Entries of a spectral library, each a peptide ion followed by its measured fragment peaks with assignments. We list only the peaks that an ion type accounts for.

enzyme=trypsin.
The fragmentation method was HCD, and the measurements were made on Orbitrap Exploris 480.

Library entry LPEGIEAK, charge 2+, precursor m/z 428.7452
(102.055 2) "imm(E)"
(129.103 12) "y1-18"
(130.087 4) "y1-17"
(147.114 8) "y1"
(183.150 8) "a2"
(199.109 8) "int PE-28"
(200.140 2) "y2-18"
(211.145 5) "b2"
(218.151 20) "y2"
(227.103 9) "int PE"
(284.125 5) "int PEG"
(300.157 3) "int EGI"
(329.184 4) "y3-18"
(347.195 5) "y3"
(363.196 3) "y7-18(2+)"
(369.215 4) "a4"
(372.202 100) "y7(2+)"
(397.211 5) "b4"
(460.279 2) "y4"
(517.301 25) "y5"
(526.254 11) "int PEGIE"
(597.291 5) "int PEGIEA"
(628.332 6) "y6-18"
(646.344 38) "y6"
(725.381 2) "y7-18"
(743.397 43) "y7"
Est. probability: 99%

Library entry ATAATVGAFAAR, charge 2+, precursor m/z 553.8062
(120.082 12) "imm(F)"
(145.097 13) "a2"
(155.082 21) "b2-18"
(173.093 19) "b2"
(173.130 17) "int TV-28"
(175.120 15) "y1"
(201.125 13) "int TV"
(226.120 37) "b3-18"
(244.130 19) "b3"
(398.205 8) "b5-18"
(464.262 8) "y4"
(497.270 7) "b6-18"
(535.301 11) "y5"
(545.285 5) "p-17(2+)"
(592.323 100) "y6"
(691.392 43) "y7"
(792.441 59) "y8"
(863.476 31) "y9"
(934.514 27) "y10"
Est. probability: 99%